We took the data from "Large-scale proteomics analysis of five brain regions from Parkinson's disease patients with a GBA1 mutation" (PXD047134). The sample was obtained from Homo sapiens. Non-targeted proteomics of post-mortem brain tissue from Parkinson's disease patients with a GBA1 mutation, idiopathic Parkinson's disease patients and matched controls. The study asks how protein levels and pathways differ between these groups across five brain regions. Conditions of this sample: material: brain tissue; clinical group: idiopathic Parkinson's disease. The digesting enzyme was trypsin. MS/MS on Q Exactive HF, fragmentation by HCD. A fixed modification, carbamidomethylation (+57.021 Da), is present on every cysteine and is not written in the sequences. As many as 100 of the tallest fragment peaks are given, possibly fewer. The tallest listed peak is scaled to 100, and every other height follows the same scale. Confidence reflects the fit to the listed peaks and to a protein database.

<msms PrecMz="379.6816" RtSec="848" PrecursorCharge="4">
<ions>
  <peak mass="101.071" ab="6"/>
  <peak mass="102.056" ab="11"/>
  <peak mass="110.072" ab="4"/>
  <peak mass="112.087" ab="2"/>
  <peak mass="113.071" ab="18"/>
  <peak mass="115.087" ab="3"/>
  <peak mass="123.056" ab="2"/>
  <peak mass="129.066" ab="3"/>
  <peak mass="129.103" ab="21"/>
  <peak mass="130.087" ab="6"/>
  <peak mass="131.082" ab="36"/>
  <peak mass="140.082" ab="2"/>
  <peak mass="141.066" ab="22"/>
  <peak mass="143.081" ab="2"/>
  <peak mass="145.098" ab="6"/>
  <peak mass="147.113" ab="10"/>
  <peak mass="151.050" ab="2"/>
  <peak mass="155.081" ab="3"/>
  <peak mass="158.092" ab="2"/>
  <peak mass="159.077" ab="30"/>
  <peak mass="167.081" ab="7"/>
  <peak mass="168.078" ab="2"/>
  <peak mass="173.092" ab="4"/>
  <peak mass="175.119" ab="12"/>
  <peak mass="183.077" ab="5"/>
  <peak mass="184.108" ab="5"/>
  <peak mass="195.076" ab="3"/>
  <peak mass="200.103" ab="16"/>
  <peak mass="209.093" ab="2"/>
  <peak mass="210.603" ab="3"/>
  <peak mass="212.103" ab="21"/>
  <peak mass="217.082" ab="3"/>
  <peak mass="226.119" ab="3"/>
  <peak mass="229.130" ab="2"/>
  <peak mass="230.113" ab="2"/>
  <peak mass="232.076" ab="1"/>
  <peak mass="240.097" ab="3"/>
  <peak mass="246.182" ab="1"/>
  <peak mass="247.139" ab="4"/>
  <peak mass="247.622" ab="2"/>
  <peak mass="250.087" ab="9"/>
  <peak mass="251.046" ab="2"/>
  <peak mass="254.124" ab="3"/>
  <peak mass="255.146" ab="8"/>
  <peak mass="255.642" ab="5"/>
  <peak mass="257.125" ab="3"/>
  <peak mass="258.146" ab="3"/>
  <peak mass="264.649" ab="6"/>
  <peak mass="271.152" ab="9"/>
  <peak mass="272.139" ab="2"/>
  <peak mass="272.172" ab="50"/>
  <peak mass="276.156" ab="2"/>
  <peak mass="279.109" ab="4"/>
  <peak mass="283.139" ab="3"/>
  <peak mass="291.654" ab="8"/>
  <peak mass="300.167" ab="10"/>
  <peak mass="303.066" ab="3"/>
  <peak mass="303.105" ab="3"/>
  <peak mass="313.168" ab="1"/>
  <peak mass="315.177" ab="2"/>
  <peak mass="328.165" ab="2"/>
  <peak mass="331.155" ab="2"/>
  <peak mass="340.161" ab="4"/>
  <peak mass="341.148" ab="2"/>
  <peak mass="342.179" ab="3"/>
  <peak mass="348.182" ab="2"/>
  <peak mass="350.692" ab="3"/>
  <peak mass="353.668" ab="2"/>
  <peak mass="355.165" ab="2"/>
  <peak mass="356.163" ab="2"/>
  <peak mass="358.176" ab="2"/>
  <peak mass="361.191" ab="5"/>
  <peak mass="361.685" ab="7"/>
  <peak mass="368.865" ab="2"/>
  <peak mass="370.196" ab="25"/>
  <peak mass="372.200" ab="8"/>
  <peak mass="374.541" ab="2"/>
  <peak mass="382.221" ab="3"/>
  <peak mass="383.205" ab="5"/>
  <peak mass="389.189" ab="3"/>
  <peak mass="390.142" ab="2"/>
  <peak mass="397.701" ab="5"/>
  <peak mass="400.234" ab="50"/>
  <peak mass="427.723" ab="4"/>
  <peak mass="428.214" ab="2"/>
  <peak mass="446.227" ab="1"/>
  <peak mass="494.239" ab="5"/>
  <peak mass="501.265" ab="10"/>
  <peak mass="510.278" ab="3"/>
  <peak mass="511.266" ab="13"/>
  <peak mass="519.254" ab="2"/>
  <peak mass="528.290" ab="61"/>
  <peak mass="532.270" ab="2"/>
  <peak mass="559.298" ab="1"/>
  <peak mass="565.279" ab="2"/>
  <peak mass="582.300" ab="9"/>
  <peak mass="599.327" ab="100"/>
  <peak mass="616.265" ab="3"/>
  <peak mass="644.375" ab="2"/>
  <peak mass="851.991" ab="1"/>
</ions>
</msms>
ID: RNEEDENKPQEK
Match confidence: 90%
Chemical formula: C60H98N20O26
Calculated mass: 1514.6961 Da
Explained intensity: 13%
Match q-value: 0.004
Precursor neutral mass: 1514.697 Da
Identified fragments: 101.071 [immonium Q]; 102.056 [immonium E]; 112.087 [immonium R-NH3]; 129.103 [y1-H2O]; 130.087 [y1-NH3]; 147.113 [y1]; 254.124 [b2-NH3]; 258.146 [y2-H2O]; 271.152 [b2]; 276.156 [y2]; 372.200 [y6++]; 427.723 [y7-H2O++]; 428.214 [y7-NH3++]; 494.239 [y8++]; 501.265 [y4]